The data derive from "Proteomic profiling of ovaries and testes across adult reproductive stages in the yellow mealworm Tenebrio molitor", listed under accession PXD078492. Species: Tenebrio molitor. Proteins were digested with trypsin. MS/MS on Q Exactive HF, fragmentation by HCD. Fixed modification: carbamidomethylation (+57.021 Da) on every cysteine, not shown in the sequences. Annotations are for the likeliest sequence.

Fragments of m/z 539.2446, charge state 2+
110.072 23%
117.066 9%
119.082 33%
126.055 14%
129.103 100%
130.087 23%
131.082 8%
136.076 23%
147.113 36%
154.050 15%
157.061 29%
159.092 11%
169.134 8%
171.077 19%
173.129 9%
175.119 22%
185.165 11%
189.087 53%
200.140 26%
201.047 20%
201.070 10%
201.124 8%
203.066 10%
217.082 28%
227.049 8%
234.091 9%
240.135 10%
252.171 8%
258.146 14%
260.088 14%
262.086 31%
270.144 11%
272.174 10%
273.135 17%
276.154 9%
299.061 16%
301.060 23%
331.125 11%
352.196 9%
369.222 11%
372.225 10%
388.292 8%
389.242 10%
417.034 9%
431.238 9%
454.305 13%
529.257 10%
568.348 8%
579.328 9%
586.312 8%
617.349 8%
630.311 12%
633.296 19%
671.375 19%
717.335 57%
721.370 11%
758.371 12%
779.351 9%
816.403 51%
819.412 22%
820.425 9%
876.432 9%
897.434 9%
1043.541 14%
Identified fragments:
mz,ion
175.119,y1
272.174,y2
369.222,y3
529.257,y4
717.335,y6
816.403,y7
262.086,b2
352.196,y3-NH3
234.091,a2
Assignment: TCVSTCPPR [0.99]
Elemental formula: C42H72N14O15S2; Calculated mass: 1076.4743 Da; Precursor error: +0.3 ppm; Intensity explained: 19%; Cleavages seen: 6 of 8; Residues the ladder does not order: T1-C2, S4-T5